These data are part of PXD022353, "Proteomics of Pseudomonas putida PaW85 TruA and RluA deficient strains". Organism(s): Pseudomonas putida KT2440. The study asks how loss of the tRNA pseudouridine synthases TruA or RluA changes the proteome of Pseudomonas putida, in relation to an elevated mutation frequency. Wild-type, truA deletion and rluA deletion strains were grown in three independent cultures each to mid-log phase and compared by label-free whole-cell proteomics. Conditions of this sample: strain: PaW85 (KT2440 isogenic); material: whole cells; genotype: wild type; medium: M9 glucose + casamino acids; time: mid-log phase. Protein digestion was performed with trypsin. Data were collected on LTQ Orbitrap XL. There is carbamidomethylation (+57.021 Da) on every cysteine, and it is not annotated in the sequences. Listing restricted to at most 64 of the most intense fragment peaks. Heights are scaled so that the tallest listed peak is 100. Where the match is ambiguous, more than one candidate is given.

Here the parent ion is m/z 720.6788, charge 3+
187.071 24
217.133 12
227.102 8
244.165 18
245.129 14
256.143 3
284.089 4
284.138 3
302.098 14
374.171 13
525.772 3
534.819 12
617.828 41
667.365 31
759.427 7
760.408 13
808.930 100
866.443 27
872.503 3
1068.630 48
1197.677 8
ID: (pyro)-QMGEDPWVAITARYPEGTR [very likely]
Modified residues: cyclisation to pyroglutamate on the N-terminus | Calculated monoisotopic mass: 2159.0106 Da | Share of listed intensity explained: 67% | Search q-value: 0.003 | Order taken from the database: Q1-E4, A9-I10, T11-R19
Assignments:
187.071 → int GE
227.102 → int PE
256.143 → int PW-CO
284.089 → int GED-H2O
284.138 → int PW
302.098 → int GED
525.772 → y9++
617.828 → y11++
667.365 → y12++
760.408 → y13++
808.930 → y14++
866.443 → y15++